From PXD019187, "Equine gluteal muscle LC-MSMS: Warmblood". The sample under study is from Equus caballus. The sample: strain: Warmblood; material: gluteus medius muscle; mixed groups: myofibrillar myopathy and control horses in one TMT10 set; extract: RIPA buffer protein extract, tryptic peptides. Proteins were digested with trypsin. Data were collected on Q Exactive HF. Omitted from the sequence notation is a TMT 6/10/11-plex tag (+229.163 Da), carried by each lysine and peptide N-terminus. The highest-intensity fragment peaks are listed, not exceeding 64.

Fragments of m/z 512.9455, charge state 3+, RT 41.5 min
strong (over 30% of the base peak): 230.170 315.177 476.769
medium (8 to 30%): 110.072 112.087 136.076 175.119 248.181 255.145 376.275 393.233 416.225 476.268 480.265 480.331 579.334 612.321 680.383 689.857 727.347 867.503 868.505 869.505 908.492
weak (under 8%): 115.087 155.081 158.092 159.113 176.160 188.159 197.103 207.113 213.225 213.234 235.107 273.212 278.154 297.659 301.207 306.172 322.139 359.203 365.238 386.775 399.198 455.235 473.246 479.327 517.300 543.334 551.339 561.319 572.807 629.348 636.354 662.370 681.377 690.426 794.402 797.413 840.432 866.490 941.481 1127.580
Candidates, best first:
* YSVTLDGRGPSR (prob. 0.99)
PTMs: only the fixed ones; Calculated mass: 1535.8259 Da; Precursor mass error: -7.3 ppm; Matched intensity: 59%; Bonds covered: 8 of 11; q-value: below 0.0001; Protein: Biliverdin reductase B (BLVRB, F7D2D9); Position in protein: 180-191; Species: Equus caballus; Neutral mass: 1535.815 Da; Order not fixed by the main ion series: L5-D6, G7-R8, P10-S11
Fragment annotation: y6^2 at 315.177 | intact tag at 230.170 | b2 at 480.265 | y4 at 416.225 | y1 at 175.119 | Y immonium at 136.076 | b3 at 579.334 | b6 at 908.492 | b4 at 680.383 | y7-NH3 at 727.347 | y6-NH3 at 612.321 | b1 at 393.233 | R-NH3 immonium at 112.087 | y1-NH3 at 158.092 | a3 at 551.339 | a1 at 365.238 | y11^2 at 572.807 | b4-H2O at 662.370 | y9-NH3 at 941.481 | y8-NH3 at 840.432 | y4-NH3 at 399.198 | y6-H2O^2 at 306.172 | y3 at 359.203 | int GP at 155.081 | y11-NH3 at 1127.580 | y5-NH3^2 at 278.154 | y6 at 629.348